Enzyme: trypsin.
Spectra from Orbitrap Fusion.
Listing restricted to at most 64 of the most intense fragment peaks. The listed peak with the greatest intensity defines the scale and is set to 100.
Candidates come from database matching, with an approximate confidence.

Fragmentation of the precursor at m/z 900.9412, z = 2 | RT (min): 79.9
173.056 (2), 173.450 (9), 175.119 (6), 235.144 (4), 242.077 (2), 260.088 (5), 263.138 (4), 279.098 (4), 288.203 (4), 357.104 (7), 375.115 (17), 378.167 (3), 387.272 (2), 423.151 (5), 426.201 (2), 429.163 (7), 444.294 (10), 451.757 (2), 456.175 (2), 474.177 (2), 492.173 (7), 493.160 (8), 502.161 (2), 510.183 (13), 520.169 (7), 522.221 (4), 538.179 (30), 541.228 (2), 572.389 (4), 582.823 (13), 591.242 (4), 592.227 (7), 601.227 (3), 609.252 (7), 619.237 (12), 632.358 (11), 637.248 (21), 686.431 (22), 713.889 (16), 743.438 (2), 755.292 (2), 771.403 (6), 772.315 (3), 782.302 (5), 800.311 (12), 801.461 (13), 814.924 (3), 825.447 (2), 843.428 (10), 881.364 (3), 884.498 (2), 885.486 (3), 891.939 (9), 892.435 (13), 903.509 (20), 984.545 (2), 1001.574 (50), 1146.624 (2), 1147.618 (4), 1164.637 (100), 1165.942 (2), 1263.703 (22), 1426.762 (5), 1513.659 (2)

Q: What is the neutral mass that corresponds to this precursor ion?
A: Using (m/z − 1.00728) × 2, the mass is 1799.868 Da.

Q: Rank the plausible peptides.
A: DGSDYVYVTDNKGVIR (prob. 0.99)

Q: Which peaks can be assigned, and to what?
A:
- 175.119: y1 +R
- 288.203: y2 +I
- 387.272: y3 +V
- 444.294: y4 +G
- 572.389: y5 +K
- 686.431: y6 +N
- 801.461: y7 +D
- 451.757: y8²⁺ +T
- 1001.574: y9 +V
- 1164.637: y10 +Y
- 582.823: y10²⁺
- 1263.703: y11 +V
- 632.358: y11²⁺
- 1426.762: y12 +Y
- 713.889: y12²⁺
- 771.403: y13²⁺ +D
- 814.924: y14²⁺ +S
- 843.428: y15²⁺ +G
- 173.056: b2 +DG
- 260.088: b3 +S
- 375.115: b4 +D
- 538.179: b5 +Y
- 637.248: b6 +V
- 800.311: b7 +Y
- 884.498: y8-H2O
- 885.486: y8-NH3
- 984.545: y9-NH3
- 1146.624: y10-H2O
- 1147.618: y10-NH3
- 242.077: b3-H2O
- 357.104: b4-H2O
- 520.169: b5-H2O
- 619.237: b6-H2O
- 782.302: b7-H2O
- 881.364: b8-H2O
- 510.183: a5
- 609.252: a6
- 772.315: a7
- 891.939: precursor-H2O²⁺
- 892.435: precursor-NH3²⁺
- 235.144: internal YV-CO
- 263.138: internal YV
- 279.098: internal DY
- 378.167: internal DYV
- 423.151: internal GSDY
- 426.201: internal YVY
- 541.228: internal DYVY

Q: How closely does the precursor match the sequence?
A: The m/z calculates to 900.9418, so the error is -0.6 ppm.